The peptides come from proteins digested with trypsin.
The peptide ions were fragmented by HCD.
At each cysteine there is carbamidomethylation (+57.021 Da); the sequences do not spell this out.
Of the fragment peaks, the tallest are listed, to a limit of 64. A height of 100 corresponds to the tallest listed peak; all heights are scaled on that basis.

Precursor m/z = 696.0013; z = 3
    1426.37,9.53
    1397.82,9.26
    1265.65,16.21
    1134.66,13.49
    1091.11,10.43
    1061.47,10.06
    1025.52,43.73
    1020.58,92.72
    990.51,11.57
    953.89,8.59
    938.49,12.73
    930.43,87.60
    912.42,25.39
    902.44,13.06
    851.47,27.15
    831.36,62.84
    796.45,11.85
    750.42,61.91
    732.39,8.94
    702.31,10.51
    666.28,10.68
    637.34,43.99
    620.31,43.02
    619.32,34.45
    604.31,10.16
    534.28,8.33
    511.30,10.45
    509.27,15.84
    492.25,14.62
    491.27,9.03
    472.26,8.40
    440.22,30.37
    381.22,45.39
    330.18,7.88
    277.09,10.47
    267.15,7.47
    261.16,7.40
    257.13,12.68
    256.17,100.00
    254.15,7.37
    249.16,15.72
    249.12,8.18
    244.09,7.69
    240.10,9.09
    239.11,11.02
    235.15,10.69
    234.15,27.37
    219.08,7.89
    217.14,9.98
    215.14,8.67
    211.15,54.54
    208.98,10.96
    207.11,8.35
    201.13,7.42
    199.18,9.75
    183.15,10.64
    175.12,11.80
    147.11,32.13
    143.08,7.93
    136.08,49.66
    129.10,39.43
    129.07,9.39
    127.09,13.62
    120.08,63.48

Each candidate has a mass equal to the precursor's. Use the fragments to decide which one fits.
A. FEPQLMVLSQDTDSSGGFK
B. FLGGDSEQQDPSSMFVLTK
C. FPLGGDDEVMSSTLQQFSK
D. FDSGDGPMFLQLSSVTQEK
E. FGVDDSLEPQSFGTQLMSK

Answer: C (FPLGGDDEVMSSTLQQFSK). Matched b and y ions: 1 for A, 2 for B, 14 for C, 1 for D and 2 for E.

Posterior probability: 99%
Annotated peaks: 120.08 imm(F) | 129.10 y1-H2O | 147.11 y1 | 183.15 int. PL-CO | 211.15 int. PL | 215.14 int. TL | 217.14 a2 | 219.08 int. MS | 234.15 y2 | 257.13 int. QQ | 381.22 y3 | 440.22 int. PLGGD | 472.26 b5 | 491.27 y4-H2O | 492.25 y4-NH3 | 509.27 y4 | 619.32 y5-H2O | 620.31 y5-NH3 | 637.34 y5 | 702.31 b7 | 750.42 y6 | 831.36 b8 | 851.47 y7 | 902.44 a9 | 912.42 b9-H2O | 930.43 b9 | 938.49 y8 | 1025.52 y9 | 1061.47 b10